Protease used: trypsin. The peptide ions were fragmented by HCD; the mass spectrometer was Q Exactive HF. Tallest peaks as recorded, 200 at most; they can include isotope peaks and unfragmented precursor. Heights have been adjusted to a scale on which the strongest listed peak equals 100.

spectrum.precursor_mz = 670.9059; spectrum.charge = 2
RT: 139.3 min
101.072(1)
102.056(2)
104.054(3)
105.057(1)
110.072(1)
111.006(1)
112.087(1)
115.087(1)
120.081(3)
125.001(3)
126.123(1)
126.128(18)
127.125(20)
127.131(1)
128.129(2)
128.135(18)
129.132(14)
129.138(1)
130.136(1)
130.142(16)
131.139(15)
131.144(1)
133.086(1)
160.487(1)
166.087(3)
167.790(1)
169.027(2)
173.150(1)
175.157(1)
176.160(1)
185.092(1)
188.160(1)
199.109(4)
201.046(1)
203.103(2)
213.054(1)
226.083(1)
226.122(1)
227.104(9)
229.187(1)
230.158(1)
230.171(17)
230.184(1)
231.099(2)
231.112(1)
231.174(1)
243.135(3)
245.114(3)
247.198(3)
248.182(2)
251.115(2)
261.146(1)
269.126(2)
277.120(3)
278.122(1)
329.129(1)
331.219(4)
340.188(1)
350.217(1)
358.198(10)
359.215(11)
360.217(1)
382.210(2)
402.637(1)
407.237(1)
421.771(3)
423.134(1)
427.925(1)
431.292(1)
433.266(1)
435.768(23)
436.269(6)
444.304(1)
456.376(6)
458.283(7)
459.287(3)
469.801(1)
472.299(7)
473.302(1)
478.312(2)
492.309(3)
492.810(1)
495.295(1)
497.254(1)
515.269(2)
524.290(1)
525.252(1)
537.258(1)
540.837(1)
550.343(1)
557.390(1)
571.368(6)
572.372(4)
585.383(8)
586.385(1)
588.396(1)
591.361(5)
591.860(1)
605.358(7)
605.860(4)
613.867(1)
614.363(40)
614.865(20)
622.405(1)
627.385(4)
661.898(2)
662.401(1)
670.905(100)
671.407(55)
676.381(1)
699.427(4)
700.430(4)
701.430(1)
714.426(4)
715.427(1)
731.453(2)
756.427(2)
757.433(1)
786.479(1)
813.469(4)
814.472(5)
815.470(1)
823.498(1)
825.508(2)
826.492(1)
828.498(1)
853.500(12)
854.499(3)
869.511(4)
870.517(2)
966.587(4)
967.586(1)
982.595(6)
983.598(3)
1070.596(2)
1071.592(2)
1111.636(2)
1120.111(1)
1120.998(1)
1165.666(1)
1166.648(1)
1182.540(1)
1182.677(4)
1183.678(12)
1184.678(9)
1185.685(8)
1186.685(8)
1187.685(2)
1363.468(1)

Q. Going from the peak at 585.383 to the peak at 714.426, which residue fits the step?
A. Observed difference: 129.043. Matching residue: glutamate (E). Residue mass: 129.043.

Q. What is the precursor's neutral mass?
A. The calculation (m/z − 1.00728) × 2 returns 1339.797 Da.

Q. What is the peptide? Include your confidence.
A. (tmt)-ELIERIPEL (99%)

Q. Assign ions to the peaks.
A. 261.146 [y2]; 358.198 [y3]; 627.385 [y5]; 756.427 [y6]; 869.511 [y7]; 982.595 [y8]; 359.215 [b1]; 472.299 [b2]; 585.383 [b3]; 714.426 [b4]; 435.768 [b5²⁺]; 492.309 [b6²⁺]; 540.837 [b7²⁺]; 605.358 [b8²⁺]; 243.135 [y2-H2O]; 340.188 [y3-H2O]; 853.500 [b5-NH3]; 966.587 [b6-NH3]; 331.219 [a1]; 444.304 [a2]; 557.390 [a3]; 661.898 [prec-H2O²⁺]; 670.905 [prec²⁺]; 102.056 [immonium E]; 112.087 [immonium R-NH3]; 230.171 [whole tag]; 126.123 [reporter ion]; 126.128 [reporter ion]; 127.125 [reporter ion]; 127.131 [reporter ion]; 128.129 [reporter ion]; 128.135 [reporter ion]; 129.132 [reporter ion]; 129.138 [reporter ion]; 130.136 [reporter ion]; 130.142 [reporter ion]; 131.139 [reporter ion]; 131.144 [reporter ion]; 360.217 [b1 13C]; 436.269 [b5²⁺ 13C]; 473.302 [b2 13C]; 492.810 [b6²⁺ 13C]; 586.385 [b3 13C]; 605.860 [b8²⁺ 13C]; 662.401 [prec-H2O²⁺ 13C]; 671.407 [prec²⁺ 13C]; 715.427 [b4 13C]; 757.433 [y6 13C]; 854.499 [b5-NH3 13C]; 870.517 [y7 13C]; 967.586 [b6-NH3 13C]; 983.598 [y8 13C]

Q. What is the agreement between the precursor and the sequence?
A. The calculated m/z equals 670.9030; accordingly, the error equals +4.4 ppm.

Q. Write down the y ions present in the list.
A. y2, y3, y5, y6, y7 and y8.